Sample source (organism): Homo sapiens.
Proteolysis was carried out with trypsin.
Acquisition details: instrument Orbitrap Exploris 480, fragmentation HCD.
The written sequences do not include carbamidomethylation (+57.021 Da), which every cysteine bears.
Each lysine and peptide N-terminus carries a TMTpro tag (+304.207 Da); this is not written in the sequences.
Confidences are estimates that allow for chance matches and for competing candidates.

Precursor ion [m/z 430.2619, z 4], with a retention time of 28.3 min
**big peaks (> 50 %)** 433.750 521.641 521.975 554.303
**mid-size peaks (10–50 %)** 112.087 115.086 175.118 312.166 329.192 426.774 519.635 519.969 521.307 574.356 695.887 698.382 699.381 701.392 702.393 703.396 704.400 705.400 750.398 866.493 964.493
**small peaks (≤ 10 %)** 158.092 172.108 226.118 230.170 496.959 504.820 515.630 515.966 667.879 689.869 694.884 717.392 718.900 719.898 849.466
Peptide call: KDVGRPQPGR
Reliability: 99%
Matched intensity: 40%
Precursor neutral mass: 1717.018 Da
Order not fixed by the main ion series: K1-D2, V3-G4, P6-Q7, P8-G9
Assigned peaks: [(175.118, "y_1"), (329.192, "y_3"), (554.303, "y_5"), (866.493, "y_8"), (433.750, "y_8(2+)"), (426.774, "b_2(2+)"), (504.820, "b_4(2+)"), (158.092, "y_1-NH3"), (312.166, "y_3-NH3"), (750.398, "y_7-NH3"), (849.466, "y_8-NH3"), (964.493, "y_9-NH3"), (574.356, "b_5-NH3(2+)"), (112.087, "immonium R-NH3")]